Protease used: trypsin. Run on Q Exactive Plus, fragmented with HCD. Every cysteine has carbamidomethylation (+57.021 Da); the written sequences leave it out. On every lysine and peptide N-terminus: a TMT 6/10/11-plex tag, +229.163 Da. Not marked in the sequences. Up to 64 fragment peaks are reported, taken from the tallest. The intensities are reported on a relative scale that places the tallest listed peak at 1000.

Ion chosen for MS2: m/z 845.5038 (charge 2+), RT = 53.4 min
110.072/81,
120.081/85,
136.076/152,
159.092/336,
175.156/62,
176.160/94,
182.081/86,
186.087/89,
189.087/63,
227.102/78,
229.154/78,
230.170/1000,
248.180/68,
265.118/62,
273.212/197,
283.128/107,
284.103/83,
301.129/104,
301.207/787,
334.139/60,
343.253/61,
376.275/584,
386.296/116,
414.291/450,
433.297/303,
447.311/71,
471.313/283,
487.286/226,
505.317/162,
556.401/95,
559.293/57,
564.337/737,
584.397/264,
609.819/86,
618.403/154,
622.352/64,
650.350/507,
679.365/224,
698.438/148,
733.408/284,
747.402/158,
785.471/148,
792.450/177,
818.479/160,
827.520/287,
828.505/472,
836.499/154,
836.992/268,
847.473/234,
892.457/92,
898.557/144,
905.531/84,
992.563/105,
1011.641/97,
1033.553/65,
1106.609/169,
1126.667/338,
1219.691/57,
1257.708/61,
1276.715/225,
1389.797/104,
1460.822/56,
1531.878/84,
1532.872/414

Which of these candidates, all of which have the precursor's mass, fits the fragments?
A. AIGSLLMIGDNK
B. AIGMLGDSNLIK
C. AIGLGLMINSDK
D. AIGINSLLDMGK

AIGINSLLDMGK, option D. Matched b and y ions by option: 7 for A, 7 for B, 9 for C and 21 for D.

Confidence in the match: confident
Assigned peaks: y(1) at 376.275, y(2) at 433.297, y(3) at 564.337, y(4) at 679.365, y(5) at 792.450, y(6) at 905.531, y(7) at 992.563, y(8) at 1106.609, y(9) at 1219.691, y(10) at 1276.715, y(11) at 1389.797, b(1) at 301.207, b(2) at 414.291, b(3) at 471.313, b(4) at 584.397, b(5) at 698.438, b(6) at 785.471, b(7) at 898.557, b(8) at 1011.641, b(9) at 1126.667, b(10) at 1257.708, a(1) at 273.212, a(2) at 386.296, a(4) at 556.401, precursor-H2O^2+ at 836.499, precursor-NH3^2+ at 836.992, cleaved tag at 230.170